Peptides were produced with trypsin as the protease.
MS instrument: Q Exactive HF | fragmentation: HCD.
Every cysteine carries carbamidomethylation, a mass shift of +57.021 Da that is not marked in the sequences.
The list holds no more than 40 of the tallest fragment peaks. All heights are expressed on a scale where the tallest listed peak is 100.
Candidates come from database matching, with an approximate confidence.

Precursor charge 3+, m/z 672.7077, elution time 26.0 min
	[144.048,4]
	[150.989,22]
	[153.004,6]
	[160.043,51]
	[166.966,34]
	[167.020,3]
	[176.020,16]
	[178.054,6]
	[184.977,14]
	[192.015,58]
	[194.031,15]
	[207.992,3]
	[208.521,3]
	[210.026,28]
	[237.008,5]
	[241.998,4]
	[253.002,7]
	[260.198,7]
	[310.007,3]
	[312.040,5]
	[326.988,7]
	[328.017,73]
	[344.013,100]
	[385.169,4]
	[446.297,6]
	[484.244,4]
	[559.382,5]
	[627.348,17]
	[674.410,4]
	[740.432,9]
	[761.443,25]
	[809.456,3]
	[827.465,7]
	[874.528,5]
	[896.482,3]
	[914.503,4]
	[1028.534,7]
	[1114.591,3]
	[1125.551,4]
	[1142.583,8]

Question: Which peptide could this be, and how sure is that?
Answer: LRELDLSSNNISDISVLK
Est. probability: 0.99

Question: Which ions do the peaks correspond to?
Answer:
m/z 761.443: y7
m/z 627.348: b5
m/z 740.432: b6
m/z 1142.583: b10
m/z 1028.534: b9
m/z 260.198: y2
m/z 827.465: b7
m/z 446.297: y4
m/z 874.528: y8
m/z 559.382: y5
m/z 914.503: b8
m/z 1125.551: b10-NH3
m/z 674.410: y6
m/z 1114.591: a10
m/z 809.456: b7-H2O
m/z 896.482: b8-H2O